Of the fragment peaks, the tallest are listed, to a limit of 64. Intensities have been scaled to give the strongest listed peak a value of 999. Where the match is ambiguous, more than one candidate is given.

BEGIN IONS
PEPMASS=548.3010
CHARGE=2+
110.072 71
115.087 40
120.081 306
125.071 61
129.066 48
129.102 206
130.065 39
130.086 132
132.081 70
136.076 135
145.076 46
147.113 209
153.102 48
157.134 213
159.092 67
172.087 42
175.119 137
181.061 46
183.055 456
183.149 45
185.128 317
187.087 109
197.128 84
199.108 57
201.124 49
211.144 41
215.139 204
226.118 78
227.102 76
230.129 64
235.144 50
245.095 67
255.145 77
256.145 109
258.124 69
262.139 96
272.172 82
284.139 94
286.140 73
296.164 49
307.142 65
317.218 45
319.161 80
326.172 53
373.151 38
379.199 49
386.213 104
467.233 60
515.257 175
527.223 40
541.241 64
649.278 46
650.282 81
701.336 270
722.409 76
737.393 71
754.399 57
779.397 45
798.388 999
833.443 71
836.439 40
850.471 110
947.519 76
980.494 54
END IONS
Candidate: LAIPWENPR
Reliability: secure, 99%
Molecular formula: C51H78N14O13
Calculated mass: 1094.5873 Da
Error: +0.2 ppm
Share of listed intensity explained: 35%
Measured neutral mass: 1094.587 Da
Order not fixed by the main ion series: L1-A2
Assignments:
y1: 175.12
y2: 272.17
y3: 386.21
y4: 515.26
y5: 701.34
y6: 798.39
b2: 185.13
y2-17: 255.15
a2: 157.13
int PWEN: 527.22
imm W: 159.09

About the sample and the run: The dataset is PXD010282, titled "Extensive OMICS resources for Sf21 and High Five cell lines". Species in the dataset: Spodoptera frugiperda and Trichoplusia ni. Sample details: strain: Sf21; material: cells; extract: tryptic peptides, high pH reversed-phase prefractionated; method: MaxQuant Andromeda peak list, HCD FTMS. Protease for the digest: trypsin. Charge deconvolution was applied to those fragments whose charge was readable.